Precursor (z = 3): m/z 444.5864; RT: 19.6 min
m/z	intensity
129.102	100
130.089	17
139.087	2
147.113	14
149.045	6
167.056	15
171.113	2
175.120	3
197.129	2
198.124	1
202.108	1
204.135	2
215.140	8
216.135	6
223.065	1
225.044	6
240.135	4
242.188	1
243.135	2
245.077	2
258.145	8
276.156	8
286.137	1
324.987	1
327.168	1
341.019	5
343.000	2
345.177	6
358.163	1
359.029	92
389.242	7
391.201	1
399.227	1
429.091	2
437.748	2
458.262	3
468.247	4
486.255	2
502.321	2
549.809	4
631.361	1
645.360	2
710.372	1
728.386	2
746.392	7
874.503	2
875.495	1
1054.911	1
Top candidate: SKEIKDEILEK
Confidence in the match: 99%
Molecular formula: C58H102N14O21
Monoisotopic mass: 1330.7344 Da
Error: +2.2 ppm
Bond coverage: 9 of 10
From protein: Beta-glucosidase (PF0442, E7FI48)
Position in protein: 405-415
Peak identities:
129.102	100	y1-H2O
130.089	17	n/a
139.087	2	n/a
147.113	14	y1
149.045	6	n/a
167.056	15	n/a
171.113	2	n/a
175.120	3	n/a
197.129	2	n/a
198.124	1	b2-H2O
202.108	1	n/a
204.135	2	n/a
215.140	8	n/a
216.135	6	b2
223.065	1	n/a
225.044	6	n/a
240.135	4	n/a
242.188	1	n/a
243.135	2	n/a
245.077	2	n/a
258.145	8	y2-H2O
276.156	8	y2
286.137	1	n/a
324.987	1	n/a
327.168	1	b3-H2O
341.019	5	n/a
343.000	2	n/a
345.177	6	b3
358.163	1	internal DEI
359.029	92	n/a
389.242	7	y3
391.201	1	n/a
399.227	1	n/a
429.091	2	n/a
437.748	2	y7(2+)
458.262	3	b4
468.247	4	n/a
486.255	2	internal EIKD
502.321	2	y4
549.809	4	y9-H2O(2+)
631.361	1	y5
645.360	2	n/a
710.372	1	n/a
728.386	2	y6-H2O
746.392	7	y6
874.503	2	y7
875.495	1	n/a
1054.911	1	n/a

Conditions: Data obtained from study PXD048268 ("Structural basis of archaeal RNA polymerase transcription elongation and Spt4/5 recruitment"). The sample derives from Pyrococcus furiosus. Sample conditions: material: His-tag affinity eluate from cell lysate; genotype: His-tagged rpoD (RNA polymerase subunit D); treatment: pulldown bait: His-tagged RNA polymerase; time: 12 hours growth; medium: half-strength SME with yeast extract, peptone, pyruvate; setting: 95 °C, anaerobic. Proteins were subjected to digestion with trypsin. Acquisition was done on Q Exactive HF.